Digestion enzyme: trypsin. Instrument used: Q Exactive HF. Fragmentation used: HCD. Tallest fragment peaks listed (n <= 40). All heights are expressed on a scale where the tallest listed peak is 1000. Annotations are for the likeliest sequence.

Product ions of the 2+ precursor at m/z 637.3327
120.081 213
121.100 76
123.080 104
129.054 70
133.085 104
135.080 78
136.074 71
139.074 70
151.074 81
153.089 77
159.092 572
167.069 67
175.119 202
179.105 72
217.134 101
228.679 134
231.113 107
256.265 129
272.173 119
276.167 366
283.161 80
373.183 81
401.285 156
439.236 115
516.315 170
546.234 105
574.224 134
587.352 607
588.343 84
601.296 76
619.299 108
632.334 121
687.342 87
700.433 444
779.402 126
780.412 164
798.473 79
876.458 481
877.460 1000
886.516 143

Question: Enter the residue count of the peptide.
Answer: 10 residues in total.

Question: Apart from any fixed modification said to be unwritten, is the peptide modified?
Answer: Yes, report cyclisation to pyroglutamate on the N-terminus.

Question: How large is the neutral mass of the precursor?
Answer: The calculation (m/z − 1.00728) × 2 returns 1272.651 Da.

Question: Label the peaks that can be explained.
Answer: 175.12 y1+; 401.29 y3+; 516.32 y4+; 587.35 y5+; 700.43 y6+; 886.52 y7+; 574.22 b4+; 231.11 a2+; 546.23 a4+; 120.08 immonium F; 159.09 immonium W

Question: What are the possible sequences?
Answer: [Gln->pyro-Glu]-QFEWLADIIR (prob. 99%)

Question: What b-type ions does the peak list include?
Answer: b4.

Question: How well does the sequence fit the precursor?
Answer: Calc. m/z 637.3324, error +0.5 ppm.

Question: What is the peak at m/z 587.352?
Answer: That's y5+ at m/z 587.352, in other words the last 5 residues (ADIIR), charge 1+.